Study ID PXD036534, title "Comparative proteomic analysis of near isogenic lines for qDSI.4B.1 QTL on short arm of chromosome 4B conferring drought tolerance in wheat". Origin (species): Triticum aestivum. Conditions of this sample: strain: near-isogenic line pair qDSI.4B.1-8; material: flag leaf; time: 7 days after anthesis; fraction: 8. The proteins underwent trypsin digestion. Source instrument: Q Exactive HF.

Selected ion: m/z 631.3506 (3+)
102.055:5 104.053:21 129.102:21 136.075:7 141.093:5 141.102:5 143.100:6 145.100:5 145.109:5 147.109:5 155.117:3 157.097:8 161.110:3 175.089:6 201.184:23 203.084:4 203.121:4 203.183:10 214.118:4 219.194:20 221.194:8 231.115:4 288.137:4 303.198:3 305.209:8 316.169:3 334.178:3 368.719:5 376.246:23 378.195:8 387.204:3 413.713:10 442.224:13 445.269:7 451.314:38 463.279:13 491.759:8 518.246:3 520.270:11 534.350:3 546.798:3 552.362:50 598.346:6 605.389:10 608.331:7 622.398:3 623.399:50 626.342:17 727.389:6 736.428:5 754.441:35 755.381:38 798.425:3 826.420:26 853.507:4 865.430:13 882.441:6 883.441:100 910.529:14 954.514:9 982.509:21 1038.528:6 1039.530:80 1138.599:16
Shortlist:
* [+304.2054]-ASYEAGVGVMATK[+304.2054] | 99%
Modifications: an iTRAQ 8-plex tag on the N-terminus and an iTRAQ 8-plex tag on K13 | Monoisotopic mass: 1891.0335 Da | Observed mass: 1891.030 Da | Peptide ends: one end was not made by the enzyme
Annotated peaks:
102.055 5 immonium E
104.053 21 immonium M
129.102 21 int GV-CO
136.075 7 immonium Y
141.093 5 ?
141.102 5 ?
143.100 6 ?
145.100 5 ?
145.109 5 ?
147.109 5 ?
155.117 3 ?
157.097 8 int GV
161.110 3 ?
175.089 6 int MA-CO
201.184 23 ?
203.084 4 int MA
203.121 4 int VM-CO
203.183 10 ?
214.118 4 int GVG
219.194 20 ?
221.194 8 ?
231.115 4 int VM
288.137 4 int GVM
303.198 3 y3-H2O^2
305.209 8 intact tag
316.169 3 ?
334.178 3 ?
368.719 5 y4-H2O^2
376.246 23 b1
378.195 8 ?
387.204 3 int VGVM
413.713 10 ?
442.224 13 ?
445.269 7 b2-H2O
451.314 38 y1
463.279 13 b2
491.759 8 ?
518.246 3 ?
520.270 11 ?
534.350 3 y2-H2O
546.798 3 ?
552.362 50 y2
598.346 6 a3
605.389 10 y3-H2O
608.331 7 b3-H2O
622.398 3 ?
623.399 50 y3
626.342 17 b3
727.389 6 a4
736.428 5 y4-H2O
754.441 35 y4
755.381 38 b4
798.425 3 a5
826.420 26 b5
853.507 4 y5
865.430 13 b6-H2O
882.441 6 ?
883.441 100 b6
910.529 14 y6
954.514 9 a7
982.509 21 b7
1038.528 6 ?
1039.530 80 b8
1138.599 16 b9